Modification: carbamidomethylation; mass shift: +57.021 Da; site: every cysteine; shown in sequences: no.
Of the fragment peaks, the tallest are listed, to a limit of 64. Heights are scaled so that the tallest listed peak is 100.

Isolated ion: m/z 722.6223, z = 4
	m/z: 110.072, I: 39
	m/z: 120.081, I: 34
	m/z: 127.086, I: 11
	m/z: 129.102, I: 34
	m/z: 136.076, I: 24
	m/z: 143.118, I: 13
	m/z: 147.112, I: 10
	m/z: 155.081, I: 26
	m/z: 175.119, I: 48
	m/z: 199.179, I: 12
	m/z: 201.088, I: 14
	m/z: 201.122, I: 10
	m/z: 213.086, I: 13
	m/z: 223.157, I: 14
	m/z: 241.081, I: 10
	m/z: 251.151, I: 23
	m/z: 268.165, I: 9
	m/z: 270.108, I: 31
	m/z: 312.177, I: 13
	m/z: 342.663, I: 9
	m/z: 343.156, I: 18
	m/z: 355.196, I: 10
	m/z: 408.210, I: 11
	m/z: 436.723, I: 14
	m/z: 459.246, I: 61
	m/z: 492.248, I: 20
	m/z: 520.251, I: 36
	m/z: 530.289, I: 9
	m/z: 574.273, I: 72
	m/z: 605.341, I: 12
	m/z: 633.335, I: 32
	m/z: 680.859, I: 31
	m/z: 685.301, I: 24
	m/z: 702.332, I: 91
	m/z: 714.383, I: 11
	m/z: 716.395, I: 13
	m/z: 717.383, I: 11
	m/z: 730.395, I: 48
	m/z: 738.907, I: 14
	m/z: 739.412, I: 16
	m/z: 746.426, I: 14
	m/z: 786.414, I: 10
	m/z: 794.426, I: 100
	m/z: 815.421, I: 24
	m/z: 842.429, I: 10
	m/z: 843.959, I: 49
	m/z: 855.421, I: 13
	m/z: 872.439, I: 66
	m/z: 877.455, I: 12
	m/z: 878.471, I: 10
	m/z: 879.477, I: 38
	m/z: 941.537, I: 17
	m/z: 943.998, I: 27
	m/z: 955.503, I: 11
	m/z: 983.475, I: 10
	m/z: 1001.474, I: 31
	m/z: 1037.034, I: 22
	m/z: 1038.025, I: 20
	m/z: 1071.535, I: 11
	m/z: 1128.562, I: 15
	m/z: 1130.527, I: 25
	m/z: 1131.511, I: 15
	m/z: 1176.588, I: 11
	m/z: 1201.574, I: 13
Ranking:
#1 GPDLHILMAQRQVQVAEEGLQDFHR [0.99]
Modifications: none | Calculated monoisotopic mass: 2886.4559 Da | Share of listed intensity explained: 77% | Bond coverage: 19 of 24
Identified fragments: 794.43 (b14^2) | 702.33 (y5) | 574.27 (y4) | 872.44 (y7) | 459.25 (y3) | 843.96 (b15^2) | 730.40 (b13^2) | 175.12 (y1) | 110.07 (H immonium) | 879.48 (b16^2) | 520.25 (b5) | 120.08 (F immonium) | 633.34 (b6) | 1001.47 (y8) | 270.11 (b3) | 680.86 (b12^2) | 944.00 (b17^2) | 155.08 (b2) | 1130.53 (y9) | 815.42 (y6) | 685.30 (y5-NH3) | 251.15 (int. LH) | 1037.03 (b19^2) | 343.16 (y5-NH3^2) | 223.16 (int. LH-CO) | 436.72 (y7^2) | 746.43 (b7) | 201.09 (int. AE) | 312.18 (y2) | 1201.57 (y10) | 213.09 (int. PD) | 855.42 (y7-NH3) | 605.34 (a6) | 877.46 (b8) | 408.21 (y6^2) | 127.09 (a2) | 1071.54 (y18^2) | 983.48 (y8-H2O) | 342.66 (y5-H2O^2)

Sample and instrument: Fragmentation mode: HCD. These are synthetic peptides, not a digest.